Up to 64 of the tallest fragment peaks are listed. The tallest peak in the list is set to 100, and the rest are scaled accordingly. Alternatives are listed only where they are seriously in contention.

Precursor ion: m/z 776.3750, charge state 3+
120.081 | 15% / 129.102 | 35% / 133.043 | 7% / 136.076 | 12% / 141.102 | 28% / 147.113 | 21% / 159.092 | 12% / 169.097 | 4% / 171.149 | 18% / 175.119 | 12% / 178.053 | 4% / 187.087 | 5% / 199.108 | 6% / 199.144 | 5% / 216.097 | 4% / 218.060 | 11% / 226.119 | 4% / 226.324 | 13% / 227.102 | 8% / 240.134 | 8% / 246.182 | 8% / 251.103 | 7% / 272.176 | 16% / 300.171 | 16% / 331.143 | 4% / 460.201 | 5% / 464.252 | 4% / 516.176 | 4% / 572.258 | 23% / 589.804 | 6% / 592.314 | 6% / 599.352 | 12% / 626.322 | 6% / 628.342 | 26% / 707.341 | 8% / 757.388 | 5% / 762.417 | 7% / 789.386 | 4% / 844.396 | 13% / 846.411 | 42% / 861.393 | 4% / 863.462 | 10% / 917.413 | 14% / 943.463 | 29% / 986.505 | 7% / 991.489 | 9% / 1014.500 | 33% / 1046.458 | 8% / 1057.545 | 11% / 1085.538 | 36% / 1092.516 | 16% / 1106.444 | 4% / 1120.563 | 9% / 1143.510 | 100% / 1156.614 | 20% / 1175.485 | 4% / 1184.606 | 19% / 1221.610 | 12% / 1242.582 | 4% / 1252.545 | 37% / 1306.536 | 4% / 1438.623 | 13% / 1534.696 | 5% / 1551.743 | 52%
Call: RPVSGEYGPAAVPEC(+57.02)EPGLGER
Confidence: 99%
Molecular formula: C99H155N29O34S
Precursor mass error: +0.8 ppm
Explained intensity: 53%
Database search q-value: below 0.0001
Protein: Family with sequence similarity 169, member A (Fam169a, A0A8I6G2A6)
Position in protein: 278-299
Residues the ladder does not order: R1-E6, P17-E21
Fragment assignments:
y10: 1143.510
b8: 846.411
b11: 1085.538
b10: 1014.500
b9: 943.463
internal PA-CO: 141.102
y6: 628.342
y10++: 572.258
a12: 1156.614
b12: 1184.606
y8: 917.413
y1: 175.119
immonium Y: 136.076
a11: 1057.545
y9: 1046.458
internal PE: 227.102
internal PAA: 240.134
a10: 986.505
immonium C(cam): 133.043
internal PE-CO: 199.108
b6: 626.322
y7: 757.388
internal PEC(+57.02)E: 516.176
internal PA: 169.097
internal GPA: 226.119
y11: 1242.582
b7: 789.386
Probably mixed in: LWC(+57.02)TFHDQSMVK/2 at m/z 776.36, with y1 147.113, y2 246.182, b2 300.171, b3 460.201, y4 464.252, y5 592.314, y6 707.341, y7 844.396, y9 1092.516, y10 1252.545, b10 1306.536, y11 1438.623

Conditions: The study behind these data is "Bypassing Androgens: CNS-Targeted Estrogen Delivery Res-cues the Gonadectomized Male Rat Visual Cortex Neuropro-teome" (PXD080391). Taxonomy: Rattus norvegicus. Experimental condition: strain: Brown Norway; material: visual cortex. Digestion: trypsin. Measured on Orbitrap Exploris 480.